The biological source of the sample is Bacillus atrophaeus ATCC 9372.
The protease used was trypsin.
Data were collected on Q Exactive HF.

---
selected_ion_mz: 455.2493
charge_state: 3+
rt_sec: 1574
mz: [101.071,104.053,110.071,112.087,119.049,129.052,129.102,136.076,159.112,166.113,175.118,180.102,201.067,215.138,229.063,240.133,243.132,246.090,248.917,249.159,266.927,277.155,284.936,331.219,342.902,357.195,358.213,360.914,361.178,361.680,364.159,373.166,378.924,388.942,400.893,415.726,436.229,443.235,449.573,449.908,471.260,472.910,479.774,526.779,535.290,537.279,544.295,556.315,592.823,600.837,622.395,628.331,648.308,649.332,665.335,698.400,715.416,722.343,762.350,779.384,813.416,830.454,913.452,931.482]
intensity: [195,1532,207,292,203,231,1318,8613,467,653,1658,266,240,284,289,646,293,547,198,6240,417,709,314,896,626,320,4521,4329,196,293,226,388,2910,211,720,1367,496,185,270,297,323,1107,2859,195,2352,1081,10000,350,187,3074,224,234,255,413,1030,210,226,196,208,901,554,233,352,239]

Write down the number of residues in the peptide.
11 residues.

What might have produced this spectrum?
1. YIEKDAALERR [very high]

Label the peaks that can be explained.
112.087 imm(R-17), 136.076 imm(Y), 166.113 y2^2, 175.118 y1, 215.138 IE-28 internal, 243.132 IE internal, 249.159 a2, 277.155 b2, 331.219 y2, 358.213 y6^2, 400.893 y10^3, 415.726 y7^2, 443.235 y3-17, 449.573 prec-17^3, 449.908 prec-17^3 M+1, 471.260 y8-17^2, 479.774 y8^2, 535.290 y9-18^2, 544.295 y9^2, 556.315 y4-17, 600.837 y10^2, 715.416 y6, 813.416 y7-17